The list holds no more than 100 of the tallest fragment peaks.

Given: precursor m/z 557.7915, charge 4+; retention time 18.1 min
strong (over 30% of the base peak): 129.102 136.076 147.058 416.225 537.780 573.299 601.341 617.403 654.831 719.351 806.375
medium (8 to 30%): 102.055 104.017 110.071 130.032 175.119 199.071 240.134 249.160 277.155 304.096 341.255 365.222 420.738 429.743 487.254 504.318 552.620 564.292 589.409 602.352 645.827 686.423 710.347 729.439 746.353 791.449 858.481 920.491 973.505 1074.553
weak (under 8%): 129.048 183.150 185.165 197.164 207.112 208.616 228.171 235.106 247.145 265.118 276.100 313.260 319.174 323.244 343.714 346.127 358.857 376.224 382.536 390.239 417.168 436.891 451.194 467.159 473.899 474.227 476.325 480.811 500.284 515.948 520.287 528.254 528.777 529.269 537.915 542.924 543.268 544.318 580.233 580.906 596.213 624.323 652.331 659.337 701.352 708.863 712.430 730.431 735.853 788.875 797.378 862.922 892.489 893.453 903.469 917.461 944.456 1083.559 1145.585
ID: KVIYLC[+71.0371]EYATDEKGKPSGR
Estimated probability: 90%
Modifications: propionamide on C6
Formula: C98H158N26O31S
Monoisotopic mass: 2227.1307 Da
Precursor mass error: +2.8 ppm
Explained intensity: 74%
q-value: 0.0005
Protein's organism: Akkermansia muciniphila
Neutral mass: 2227.137 Da
Order not fixed by the main ion series: K1-V2, S17-G18
What each peak is: imm(E) = 102.06; imm(Y) = 136.08; y1 = 175.12; int(YA-CO) = 207.11; y4++ = 208.62; b2 = 228.17; int(YA) = 235.11; int(IY-CO) = 249.16; int(C[+71.0371]E-CO) = 276.10; int(IY) = 277.16; int(C[+71.0371]E) = 304.10; a3 = 313.26; y3 = 319.17; b3-H2O = 323.24; b3 = 341.26; int(TDE) = 346.13; y10+++ = 358.86; y7++ = 365.22; int(VIY) = 376.22; y11+++ = 382.54; int(IYL) = 390.24; y4 = 416.23; y8-H2O++ = 420.74; y8++ = 429.74; y12+++ = 436.89; int(C[+71.0371]EY) = 467.16; a4 = 476.33; y9++ = 487.25; b4 = 504.32; y10-H2O++ = 528.78; y10-NH3++ = 529.27; y10++ = 537.78; y14+++ = 537.92; b13+++ = 543.27; y5 = 544.32; y11-H2O++ = 564.29; y11++ = 573.30; a5 = 589.41; y6 = 601.34; b5 = 617.40; y12-H2O++ = 645.83; y12++ = 654.83; y13-H2O++ = 710.35; y13++ = 719.35; y7 = 729.44; b6 = 791.45; y14++ = 806.38; y8 = 858.48; y15++ = 862.92; a7 = 892.49; b7-NH3 = 903.47; b7 = 920.49; y16++ = 944.46; y9 = 973.51; y10 = 1074.55; b8 = 1083.56; y11 = 1145.59

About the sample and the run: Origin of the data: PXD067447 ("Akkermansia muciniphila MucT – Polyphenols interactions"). organism=Akkermansia muciniphila ATCC BAA-835. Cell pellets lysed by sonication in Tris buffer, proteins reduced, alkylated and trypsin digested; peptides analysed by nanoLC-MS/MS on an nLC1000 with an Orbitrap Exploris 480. Recorded for this sample: strain: MucT (ATCC BAA-835); material: cells; medium: basal medium; treatment: vehicle control; time: 21 h. Digested with trypsin. Mass spectrometer: Orbitrap Exploris 480. Fragmentation method: HCD.